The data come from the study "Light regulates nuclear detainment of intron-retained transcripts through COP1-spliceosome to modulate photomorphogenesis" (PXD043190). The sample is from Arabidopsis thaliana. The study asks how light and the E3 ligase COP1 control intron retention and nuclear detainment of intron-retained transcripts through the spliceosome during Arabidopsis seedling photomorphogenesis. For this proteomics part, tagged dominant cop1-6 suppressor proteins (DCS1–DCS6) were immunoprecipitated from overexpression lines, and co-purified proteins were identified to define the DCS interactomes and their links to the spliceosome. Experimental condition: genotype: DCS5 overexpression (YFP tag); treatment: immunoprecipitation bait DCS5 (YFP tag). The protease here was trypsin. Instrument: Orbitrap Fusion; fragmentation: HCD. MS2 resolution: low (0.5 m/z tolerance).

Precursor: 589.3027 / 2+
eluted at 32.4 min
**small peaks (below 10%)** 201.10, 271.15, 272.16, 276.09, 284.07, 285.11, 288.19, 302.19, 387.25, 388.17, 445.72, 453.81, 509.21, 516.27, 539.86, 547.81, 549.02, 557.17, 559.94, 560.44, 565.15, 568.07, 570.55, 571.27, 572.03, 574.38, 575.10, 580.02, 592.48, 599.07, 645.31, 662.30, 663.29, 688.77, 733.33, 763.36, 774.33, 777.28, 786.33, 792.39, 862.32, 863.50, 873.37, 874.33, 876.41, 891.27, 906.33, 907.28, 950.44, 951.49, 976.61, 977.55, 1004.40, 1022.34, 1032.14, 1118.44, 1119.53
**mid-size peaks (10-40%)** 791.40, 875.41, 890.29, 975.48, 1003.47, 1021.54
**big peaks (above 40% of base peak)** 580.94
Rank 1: RASSMEEVLR - 99%
Elemental formula: C47H84N16O17S
Theoretical neutral mass: 1176.5921 Da
Share of listed intensity explained: 42%
Backbone bonds with an ion: 7 of 9
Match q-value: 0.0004
Measured neutral mass: 1176.591 Da
Order not fixed by the main ion series: S4-E6
Peak identities: y2-NH3 (271.15), y2 (288.19), y3 (387.25), y3 isotope (388.17), y4 (516.27), b6 (662.30), b6 isotope (663.29), a7 (763.36), b7-NH3 (774.33), b7 (791.40), b7 isotope (792.39), y7 (863.50), b8-NH3 (873.37), b8 (890.29), b8 isotope (891.27), y8 (950.44), y8 isotope (951.49), a9 (975.48), b9 (1003.47), b9 isotope (1004.40), y9 (1021.54), y9 isotope (1022.34)